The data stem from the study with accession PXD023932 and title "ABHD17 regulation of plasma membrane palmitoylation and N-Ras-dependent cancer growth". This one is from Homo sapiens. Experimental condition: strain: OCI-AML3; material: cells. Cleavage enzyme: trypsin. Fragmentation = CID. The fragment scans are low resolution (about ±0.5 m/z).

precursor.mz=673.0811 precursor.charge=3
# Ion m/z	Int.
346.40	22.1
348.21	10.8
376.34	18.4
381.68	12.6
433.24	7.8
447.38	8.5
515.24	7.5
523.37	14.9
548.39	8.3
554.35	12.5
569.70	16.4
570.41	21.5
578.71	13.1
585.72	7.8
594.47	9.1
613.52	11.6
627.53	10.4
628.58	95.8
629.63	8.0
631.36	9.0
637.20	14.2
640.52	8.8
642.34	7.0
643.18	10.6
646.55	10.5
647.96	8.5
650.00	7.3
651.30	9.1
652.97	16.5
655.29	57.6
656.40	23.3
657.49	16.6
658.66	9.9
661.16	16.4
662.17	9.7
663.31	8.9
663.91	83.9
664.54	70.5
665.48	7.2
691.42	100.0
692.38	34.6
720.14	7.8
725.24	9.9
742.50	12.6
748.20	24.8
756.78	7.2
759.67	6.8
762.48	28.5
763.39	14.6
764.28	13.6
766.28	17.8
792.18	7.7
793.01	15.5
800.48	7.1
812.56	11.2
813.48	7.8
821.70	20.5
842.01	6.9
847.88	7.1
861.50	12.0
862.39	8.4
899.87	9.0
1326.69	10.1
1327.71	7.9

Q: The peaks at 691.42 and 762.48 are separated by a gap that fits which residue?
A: With a residue mass of 71.04, alanine (A) matches the gap of 71.06.

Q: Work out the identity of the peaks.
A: y1 +K[+229.1629] (376.34); y2 +F (523.37); y3 +A (594.47); y4 +P (691.42); y4^2 (346.40); y5 +A (762.48); y6 +V (861.50); b3 +[+229.1629]-LLW (642.34); b5 +GL (812.56); b10^2 (628.58); b11 +A (1326.69); b11^2 (663.91); b13^2 +PA (748.20); b14^2 +F (821.70); b11-H2O^2 (655.29); y4 isotope (692.38); y5 isotope (763.39); y6 isotope (862.39); b11 isotope (1327.71)

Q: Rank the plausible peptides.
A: [+229.1629]-LLWGLSGSLVAPAFK[+229.1629] (confident, 99%)

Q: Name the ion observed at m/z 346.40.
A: m/z 346.40: y4^2, the last 4 residues (PAFK), charge 2+.

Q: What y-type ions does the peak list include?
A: y1, y2, y3, y4, y5 and y6.